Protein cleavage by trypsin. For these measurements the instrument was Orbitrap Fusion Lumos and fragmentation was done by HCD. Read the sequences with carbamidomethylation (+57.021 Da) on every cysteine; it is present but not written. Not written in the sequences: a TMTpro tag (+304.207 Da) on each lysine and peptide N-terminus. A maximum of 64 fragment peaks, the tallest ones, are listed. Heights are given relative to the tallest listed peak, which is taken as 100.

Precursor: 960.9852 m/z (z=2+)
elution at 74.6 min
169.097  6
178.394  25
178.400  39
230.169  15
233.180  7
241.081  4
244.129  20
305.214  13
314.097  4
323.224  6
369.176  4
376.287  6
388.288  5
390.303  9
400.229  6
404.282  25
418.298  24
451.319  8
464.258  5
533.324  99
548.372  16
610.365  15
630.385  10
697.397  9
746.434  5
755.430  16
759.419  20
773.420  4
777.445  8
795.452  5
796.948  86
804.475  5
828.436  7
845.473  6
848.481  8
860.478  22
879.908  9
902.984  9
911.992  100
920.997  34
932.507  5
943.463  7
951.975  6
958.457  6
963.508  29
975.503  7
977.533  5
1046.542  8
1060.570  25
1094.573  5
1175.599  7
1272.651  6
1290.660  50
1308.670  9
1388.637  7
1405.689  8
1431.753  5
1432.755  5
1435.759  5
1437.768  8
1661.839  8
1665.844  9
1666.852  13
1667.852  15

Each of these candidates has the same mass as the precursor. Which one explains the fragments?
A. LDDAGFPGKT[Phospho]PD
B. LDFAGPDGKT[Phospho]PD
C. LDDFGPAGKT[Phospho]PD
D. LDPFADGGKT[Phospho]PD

LDPFADGGKT[Phospho]PD, candidate D. b and y ion matches: 4 for A, 4 for B, 4 for C and 8 for D.

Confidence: 0.99
Annotation: 911.992 parent-H3PO4^2+ | 533.324 b2 | 796.948 b10-H3PO4^2+ | 1290.660 y10-H3PO4 | 963.508 b6 | 418.298 b1 | 860.478 y6-H3PO4 | 755.430 b9^2+ | 305.214 whole tag | 390.303 a1 | 1046.542 y8-H3PO4 | 848.481 b5 | 1405.689 y11-H3PO4 | 777.445 b4 | 1388.637 y10 | 975.503 y7-H3PO4 | 958.457 y6 | 951.975 parent-H2O^2+ | 845.473 b11-H3PO4^2+ | 746.434 y4-H3PO4